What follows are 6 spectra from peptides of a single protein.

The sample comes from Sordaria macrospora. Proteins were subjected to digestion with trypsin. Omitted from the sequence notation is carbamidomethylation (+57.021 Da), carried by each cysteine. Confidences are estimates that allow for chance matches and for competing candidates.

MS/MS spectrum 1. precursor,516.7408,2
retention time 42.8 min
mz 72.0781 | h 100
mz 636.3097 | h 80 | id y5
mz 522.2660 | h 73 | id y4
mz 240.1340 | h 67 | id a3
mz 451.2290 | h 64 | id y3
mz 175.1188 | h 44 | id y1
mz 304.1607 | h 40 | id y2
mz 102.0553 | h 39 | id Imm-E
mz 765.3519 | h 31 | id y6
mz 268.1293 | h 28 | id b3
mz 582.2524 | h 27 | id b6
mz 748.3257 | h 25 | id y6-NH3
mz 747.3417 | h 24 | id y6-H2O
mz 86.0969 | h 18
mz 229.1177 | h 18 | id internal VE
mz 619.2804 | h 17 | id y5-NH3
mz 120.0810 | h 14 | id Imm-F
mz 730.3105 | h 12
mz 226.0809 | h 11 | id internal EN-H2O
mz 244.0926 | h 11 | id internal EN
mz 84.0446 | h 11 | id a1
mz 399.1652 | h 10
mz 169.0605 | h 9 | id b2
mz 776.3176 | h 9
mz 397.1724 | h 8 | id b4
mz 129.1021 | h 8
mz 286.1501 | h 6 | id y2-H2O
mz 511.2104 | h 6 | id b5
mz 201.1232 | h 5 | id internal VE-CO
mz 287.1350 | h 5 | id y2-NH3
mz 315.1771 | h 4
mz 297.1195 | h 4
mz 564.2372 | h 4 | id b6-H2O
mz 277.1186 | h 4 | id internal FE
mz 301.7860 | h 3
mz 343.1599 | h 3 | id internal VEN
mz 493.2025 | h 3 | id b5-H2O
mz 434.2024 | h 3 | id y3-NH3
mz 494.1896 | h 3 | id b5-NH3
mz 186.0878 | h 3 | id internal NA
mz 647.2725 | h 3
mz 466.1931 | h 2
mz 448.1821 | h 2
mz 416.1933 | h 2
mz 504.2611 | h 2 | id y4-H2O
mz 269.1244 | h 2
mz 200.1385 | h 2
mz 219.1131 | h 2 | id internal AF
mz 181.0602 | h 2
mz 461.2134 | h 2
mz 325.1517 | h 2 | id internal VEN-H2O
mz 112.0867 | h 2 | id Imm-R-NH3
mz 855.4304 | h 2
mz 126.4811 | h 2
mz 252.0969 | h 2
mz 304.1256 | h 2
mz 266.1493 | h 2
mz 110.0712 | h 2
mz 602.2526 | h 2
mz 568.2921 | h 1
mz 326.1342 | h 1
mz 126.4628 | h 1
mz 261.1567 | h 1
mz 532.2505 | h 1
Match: [-17.0265]-QGVENAFER
P(correct): 99%
Not ruled out: n/a

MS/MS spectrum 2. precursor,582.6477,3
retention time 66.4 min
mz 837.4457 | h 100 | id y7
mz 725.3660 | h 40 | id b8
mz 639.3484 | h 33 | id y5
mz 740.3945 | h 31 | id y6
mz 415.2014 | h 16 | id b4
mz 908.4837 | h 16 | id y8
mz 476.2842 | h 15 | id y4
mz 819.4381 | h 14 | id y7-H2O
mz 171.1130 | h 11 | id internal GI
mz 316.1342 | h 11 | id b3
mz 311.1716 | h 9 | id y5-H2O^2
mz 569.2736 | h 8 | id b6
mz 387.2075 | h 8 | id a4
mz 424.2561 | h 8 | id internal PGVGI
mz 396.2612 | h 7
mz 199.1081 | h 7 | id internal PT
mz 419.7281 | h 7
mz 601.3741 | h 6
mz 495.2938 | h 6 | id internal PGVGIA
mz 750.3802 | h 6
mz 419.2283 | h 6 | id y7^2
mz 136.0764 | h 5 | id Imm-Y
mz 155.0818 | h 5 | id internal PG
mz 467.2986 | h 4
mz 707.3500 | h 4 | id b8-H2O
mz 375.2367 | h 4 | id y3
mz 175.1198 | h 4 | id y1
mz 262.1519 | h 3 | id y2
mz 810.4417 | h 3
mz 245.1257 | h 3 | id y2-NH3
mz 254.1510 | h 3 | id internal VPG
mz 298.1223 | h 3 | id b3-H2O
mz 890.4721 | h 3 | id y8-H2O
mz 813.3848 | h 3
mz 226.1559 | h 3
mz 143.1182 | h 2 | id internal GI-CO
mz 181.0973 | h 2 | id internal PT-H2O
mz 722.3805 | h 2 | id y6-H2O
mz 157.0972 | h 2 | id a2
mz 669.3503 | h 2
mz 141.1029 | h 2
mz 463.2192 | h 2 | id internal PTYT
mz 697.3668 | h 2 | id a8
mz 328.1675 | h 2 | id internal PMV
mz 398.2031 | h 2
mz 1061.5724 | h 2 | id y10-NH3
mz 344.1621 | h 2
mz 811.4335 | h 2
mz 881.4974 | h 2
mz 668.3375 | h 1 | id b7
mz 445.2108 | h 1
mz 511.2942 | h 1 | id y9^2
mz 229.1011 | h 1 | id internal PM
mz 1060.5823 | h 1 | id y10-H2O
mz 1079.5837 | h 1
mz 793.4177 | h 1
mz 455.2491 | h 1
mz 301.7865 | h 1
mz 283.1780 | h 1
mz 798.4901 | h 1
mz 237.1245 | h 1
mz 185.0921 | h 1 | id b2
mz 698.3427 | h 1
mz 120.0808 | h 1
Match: SPMVPGVGIAPTYTISR
P(correct): 99%
Not ruled out: n/a

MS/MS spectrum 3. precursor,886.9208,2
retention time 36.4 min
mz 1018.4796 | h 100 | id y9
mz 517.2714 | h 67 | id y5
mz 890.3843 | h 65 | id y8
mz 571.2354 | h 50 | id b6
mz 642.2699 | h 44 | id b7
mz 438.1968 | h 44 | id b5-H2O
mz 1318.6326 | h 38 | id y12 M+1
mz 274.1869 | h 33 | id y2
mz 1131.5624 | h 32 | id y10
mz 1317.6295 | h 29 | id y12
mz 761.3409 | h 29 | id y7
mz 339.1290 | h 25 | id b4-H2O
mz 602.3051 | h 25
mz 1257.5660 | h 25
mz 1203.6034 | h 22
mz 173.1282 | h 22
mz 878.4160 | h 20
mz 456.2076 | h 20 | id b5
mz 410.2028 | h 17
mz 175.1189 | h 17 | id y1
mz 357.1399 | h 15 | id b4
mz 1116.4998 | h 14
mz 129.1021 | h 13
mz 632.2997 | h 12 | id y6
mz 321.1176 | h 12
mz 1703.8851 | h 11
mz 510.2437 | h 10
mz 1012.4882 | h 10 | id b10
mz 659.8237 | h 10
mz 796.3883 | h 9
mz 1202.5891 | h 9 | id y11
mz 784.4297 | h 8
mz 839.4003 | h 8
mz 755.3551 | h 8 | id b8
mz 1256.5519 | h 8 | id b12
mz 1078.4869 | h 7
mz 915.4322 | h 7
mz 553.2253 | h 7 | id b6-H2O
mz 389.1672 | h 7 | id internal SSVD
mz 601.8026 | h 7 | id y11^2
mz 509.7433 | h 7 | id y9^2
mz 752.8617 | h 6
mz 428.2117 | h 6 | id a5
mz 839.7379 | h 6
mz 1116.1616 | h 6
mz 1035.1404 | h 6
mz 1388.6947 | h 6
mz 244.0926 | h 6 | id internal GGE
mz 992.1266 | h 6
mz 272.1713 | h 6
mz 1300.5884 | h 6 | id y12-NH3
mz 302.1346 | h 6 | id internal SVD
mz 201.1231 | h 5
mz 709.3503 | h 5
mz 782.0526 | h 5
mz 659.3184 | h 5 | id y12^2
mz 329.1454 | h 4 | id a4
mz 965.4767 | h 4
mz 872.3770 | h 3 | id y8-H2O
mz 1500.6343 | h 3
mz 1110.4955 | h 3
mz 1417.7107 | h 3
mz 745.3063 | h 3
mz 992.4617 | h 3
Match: [-17.0265]-QASSVDAIKEEDGGEVR
P(correct): 99%
Not ruled out: n/a

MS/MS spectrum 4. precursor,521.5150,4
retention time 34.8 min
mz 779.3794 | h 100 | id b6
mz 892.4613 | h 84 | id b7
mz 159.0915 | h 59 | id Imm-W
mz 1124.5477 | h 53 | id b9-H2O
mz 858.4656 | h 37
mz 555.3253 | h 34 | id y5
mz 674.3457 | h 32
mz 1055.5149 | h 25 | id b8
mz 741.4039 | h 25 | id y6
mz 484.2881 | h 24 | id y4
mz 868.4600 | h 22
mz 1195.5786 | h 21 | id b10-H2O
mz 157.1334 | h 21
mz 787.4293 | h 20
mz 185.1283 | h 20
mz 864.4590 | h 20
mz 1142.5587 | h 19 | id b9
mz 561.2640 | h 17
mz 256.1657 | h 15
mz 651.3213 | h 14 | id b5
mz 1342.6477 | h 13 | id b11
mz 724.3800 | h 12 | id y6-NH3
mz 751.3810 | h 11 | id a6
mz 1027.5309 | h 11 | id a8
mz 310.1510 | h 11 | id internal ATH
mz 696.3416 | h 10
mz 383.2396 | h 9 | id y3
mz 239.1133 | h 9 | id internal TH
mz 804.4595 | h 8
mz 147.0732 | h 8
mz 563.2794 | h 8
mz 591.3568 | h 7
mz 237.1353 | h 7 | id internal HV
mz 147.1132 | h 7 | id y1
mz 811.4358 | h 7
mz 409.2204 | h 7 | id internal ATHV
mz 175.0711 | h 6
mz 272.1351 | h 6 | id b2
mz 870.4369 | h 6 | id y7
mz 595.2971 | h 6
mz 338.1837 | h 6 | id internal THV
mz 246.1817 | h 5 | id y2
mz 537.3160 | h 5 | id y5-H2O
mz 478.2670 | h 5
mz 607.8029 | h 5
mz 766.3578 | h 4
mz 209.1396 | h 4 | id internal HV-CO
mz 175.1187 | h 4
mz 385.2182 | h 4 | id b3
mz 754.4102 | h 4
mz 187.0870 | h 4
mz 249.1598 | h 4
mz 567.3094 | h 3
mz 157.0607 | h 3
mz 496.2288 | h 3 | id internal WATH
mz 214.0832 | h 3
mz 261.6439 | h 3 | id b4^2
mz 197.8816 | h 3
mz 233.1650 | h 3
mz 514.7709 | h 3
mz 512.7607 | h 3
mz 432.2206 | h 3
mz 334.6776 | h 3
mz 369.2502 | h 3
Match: RDIHEQLYSAEWATHVK
P(correct): 99%
Not ruled out: n/a
Further peaks fit a co-eluting peptide: ALAIIEQER (2+, m/z 521.80): 175.1187 [y1]; 185.1283 [b2]; 256.1657 [b3]; 369.2502 [b4]; 432.2206 [y3]; 561.2640 [y4]; 674.3457 [y5]; 787.4293 [y6]; 858.4656 [y7]

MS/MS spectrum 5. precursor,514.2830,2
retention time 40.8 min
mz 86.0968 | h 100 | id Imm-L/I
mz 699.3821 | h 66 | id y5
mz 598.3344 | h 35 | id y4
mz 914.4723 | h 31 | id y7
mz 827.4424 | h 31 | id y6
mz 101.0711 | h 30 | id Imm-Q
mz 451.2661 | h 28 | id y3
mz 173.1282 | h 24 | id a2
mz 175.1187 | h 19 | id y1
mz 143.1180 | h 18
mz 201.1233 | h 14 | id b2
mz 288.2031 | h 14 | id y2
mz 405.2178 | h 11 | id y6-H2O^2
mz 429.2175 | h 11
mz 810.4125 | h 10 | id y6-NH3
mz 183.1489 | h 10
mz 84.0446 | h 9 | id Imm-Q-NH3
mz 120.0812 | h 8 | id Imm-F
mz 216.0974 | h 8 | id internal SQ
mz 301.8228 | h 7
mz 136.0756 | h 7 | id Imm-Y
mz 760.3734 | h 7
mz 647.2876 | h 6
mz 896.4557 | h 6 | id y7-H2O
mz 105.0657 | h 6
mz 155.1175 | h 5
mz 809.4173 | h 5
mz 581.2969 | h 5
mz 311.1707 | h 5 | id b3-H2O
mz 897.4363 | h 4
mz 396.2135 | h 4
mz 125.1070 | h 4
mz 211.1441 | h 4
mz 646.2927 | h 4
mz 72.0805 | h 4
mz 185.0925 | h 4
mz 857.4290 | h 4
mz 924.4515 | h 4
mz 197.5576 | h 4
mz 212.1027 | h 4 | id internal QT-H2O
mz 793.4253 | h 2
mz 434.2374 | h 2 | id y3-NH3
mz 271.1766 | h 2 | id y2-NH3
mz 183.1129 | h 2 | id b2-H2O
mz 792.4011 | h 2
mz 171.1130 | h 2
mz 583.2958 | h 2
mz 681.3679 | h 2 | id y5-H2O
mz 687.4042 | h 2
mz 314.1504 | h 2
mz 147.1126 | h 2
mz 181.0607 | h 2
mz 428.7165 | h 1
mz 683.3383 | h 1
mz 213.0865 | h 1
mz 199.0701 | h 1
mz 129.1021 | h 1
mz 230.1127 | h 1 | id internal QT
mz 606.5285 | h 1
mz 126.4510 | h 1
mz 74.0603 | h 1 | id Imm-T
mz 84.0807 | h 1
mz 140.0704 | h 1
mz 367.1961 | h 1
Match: LSQTFYLR
P(correct): 99%
Not ruled out: n/a

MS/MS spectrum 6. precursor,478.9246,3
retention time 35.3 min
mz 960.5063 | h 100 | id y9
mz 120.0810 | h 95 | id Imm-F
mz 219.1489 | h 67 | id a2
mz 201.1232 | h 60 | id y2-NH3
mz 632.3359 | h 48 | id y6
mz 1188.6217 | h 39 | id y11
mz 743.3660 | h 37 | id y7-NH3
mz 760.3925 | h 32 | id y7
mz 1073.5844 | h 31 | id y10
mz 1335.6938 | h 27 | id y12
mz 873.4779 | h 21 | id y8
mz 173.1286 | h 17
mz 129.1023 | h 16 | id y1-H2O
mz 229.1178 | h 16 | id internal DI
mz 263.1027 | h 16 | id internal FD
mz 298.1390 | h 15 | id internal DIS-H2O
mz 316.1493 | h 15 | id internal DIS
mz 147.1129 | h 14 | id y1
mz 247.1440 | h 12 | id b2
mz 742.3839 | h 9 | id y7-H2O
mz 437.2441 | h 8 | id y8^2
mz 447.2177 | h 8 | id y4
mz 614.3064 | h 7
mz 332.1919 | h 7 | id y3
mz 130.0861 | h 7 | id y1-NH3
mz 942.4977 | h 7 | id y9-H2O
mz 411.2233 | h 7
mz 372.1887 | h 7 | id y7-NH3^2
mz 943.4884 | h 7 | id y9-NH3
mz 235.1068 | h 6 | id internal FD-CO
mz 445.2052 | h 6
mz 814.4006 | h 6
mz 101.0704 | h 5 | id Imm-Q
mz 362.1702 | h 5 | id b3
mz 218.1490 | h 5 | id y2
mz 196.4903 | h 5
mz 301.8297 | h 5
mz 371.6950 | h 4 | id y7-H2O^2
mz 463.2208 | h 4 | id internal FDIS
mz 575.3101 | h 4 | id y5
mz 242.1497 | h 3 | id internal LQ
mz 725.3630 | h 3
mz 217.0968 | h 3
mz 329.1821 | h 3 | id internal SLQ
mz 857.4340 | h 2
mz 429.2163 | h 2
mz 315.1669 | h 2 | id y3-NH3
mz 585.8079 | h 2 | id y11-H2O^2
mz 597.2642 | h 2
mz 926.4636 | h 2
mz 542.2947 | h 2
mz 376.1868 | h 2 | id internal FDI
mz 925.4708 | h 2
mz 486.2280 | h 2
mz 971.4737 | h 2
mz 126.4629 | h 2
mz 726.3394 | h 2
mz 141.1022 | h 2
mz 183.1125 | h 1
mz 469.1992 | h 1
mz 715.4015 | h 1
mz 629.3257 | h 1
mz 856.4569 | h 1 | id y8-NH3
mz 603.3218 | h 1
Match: VFDISLQGKDNAK
P(correct): 99%
Not ruled out: n/a

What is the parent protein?
Linoleate diol synthase (SMACR_09193, A0A8S9A3N1).

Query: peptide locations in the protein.
QGVENAFER (57-65), SPMVPGVGIAPTYTISR (596-612), RDIHEQLYSAEWATHVK (763-779), VFDISLQGKDNAK (821-833), QASSVDAIKEEDGGEVR (999-1015), LSQTFYLR (1105-1112).

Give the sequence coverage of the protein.
Covered residues: 81/1131 (7%).